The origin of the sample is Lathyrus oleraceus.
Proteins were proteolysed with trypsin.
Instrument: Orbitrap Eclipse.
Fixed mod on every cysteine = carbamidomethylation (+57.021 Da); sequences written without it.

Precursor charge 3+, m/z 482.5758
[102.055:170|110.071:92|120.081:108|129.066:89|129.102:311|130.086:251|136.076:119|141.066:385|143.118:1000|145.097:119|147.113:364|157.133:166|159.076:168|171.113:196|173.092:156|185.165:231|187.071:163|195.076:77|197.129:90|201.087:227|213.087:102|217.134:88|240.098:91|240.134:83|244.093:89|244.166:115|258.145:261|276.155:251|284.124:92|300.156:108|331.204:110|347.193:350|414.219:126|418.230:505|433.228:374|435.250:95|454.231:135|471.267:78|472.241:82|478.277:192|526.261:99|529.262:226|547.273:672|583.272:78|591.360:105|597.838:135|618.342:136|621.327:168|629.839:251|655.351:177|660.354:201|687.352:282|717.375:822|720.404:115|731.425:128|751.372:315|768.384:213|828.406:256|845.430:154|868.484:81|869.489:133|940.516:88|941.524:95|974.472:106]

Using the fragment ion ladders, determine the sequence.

The precursor sits at m/z 482.5758 with charge 3+, so the neutral mass is 1444.706 Da.

Beginning at water plus a proton (19.018), read the y ions from the C-terminus:
y1 147.113: +128.095 = K
y2 276.155: +129.042 = E
y3 347.193: +71.038 = A
y4 418.230: +71.037 = A
y5 547.273: +129.043 = E
y6 660.354: +113.081 = L/I
y7 717.375: +57.021 = G
y8 845.430: +128.055 = Q
y9 974.472: +129.042 = E
Remaining mass between the last y ion and MH+: 471.24 = an unread stretch

b series | from N-terminus | start H+ (1.007):
b2 171.113: +170.106 = maybe A + V, or G + L/I; order not shown
b3 300.156: +129.043 = E
b5 472.241: +172.085 = maybe A + T; order not shown

The steps fix (170.106 Da)E(172.085 Da)EQGLEAAEK, where a mass stands for residues that they leave open. L stands for leucine or isoleucine, which have the same mass.

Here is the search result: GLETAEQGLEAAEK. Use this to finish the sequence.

- GL: calculated 170.106, observed 170.106
- TA: calculated 172.085, observed 172.085
Calculated mass 1444.705 Da; observed 1444.706 Da.

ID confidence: firm, 99%
Fragment assignments: [(102.055, "imm. E"), (129.102, "y1-H2O"), (130.086, "y1-NH3"), (143.118, "a2"), (145.097, "internal TA-CO"), (147.113, "y1"), (171.113, "b2"), (173.092, "internal TA"), (201.087, "internal AE"), (258.145, "y2-H2O"), (276.155, "y2"), (300.156, "b3"), (347.193, "y3"), (414.219, "y8-H2O^2"), (418.230, "y4"), (454.231, "b5-H2O"), (472.241, "b5"), (529.262, "y5-H2O"), (547.273, "y5"), (583.272, "b6-H2O"), (660.354, "y6"), (717.375, "y7"), (828.406, "y8-NH3"), (845.430, "y8"), (974.472, "y9")]
Looks chimeric with: ADGM(ox)IAHLASLAEK, 3+, precursor 481.58. Ions: b2 187.071, b3 244.093, y6 618.342, y7 731.425, y8 868.484